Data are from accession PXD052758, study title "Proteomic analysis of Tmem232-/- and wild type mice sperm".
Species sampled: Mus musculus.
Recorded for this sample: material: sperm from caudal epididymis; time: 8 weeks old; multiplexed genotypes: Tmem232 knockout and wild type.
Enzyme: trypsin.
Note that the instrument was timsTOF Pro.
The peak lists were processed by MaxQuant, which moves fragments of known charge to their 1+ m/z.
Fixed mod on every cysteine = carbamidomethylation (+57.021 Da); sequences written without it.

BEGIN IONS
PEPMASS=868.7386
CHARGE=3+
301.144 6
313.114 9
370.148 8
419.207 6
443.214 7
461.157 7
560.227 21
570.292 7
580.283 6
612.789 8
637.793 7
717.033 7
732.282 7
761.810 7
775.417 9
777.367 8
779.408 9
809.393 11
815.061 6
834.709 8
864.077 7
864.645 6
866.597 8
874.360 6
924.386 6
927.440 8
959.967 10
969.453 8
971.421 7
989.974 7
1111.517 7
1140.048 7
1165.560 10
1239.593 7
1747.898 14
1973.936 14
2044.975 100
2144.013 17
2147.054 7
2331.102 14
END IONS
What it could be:
1) NCWVAGWNPTSATGNHMTMSILR (highly likely)
Monoisotopic mass: 2603.1832 Da
Error: +4.1 ppm
Matched intensity: 42%
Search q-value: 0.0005
Order not shown by the fragments: N1-C2, G6-W7, N8-T13, G14-R23
Fragment assignments:
| m/z | ion |
|---|---|
| 461.157 | b3 |
| 560.227 | b4 |
| 580.283 | y10++ |
| 874.360 | b7 |
| 1165.560 | y21++ |
| 1973.936 | y18 |
| 2044.975 | y19 |
| 2144.013 | y20 |